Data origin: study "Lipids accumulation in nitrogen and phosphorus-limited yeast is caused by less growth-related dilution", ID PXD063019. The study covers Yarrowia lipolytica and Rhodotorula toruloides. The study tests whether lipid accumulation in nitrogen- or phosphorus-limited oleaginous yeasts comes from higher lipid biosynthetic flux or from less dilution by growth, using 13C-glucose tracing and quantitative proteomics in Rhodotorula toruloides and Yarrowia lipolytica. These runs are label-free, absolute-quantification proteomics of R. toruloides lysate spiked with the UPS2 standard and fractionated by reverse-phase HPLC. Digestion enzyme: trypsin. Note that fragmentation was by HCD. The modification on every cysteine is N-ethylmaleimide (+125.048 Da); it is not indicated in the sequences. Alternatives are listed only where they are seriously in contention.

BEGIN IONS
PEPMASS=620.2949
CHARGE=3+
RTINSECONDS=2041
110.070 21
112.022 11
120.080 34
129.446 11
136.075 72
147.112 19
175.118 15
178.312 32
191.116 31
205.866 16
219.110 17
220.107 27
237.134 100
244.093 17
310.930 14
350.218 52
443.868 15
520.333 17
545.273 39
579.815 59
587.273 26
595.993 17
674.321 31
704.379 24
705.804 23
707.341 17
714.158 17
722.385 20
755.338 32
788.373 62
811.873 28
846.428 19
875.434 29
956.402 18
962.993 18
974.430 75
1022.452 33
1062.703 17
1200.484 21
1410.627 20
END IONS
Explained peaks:
imm. H: 110.070
imm. F: 120.080
imm. Y: 136.075
y1: 147.112
b2: 237.134
int. EN: 244.093
b3: 350.218
b5: 520.333
y16^3: 587.273
y6: 674.321
b7-H2O: 704.379
y13^2: 705.804
b7: 722.385
y14^2: 755.338
y7: 788.373
y15^2: 811.873
y9: 974.430
Rank 1: VHIVADSYGENGGHFEK 0.99
PTMs: none
Chemical formula: C82H119N23O27
Calculated mass: 1857.8646 Da
Mass error: -0.9 ppm
Intensity explained: 56%
Bond coverage: 10 of 16
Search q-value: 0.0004
Precursor neutral mass: 1857.863 Da
Residues whose order the peaks leave open: D6-S7, G9-E10, G12-E16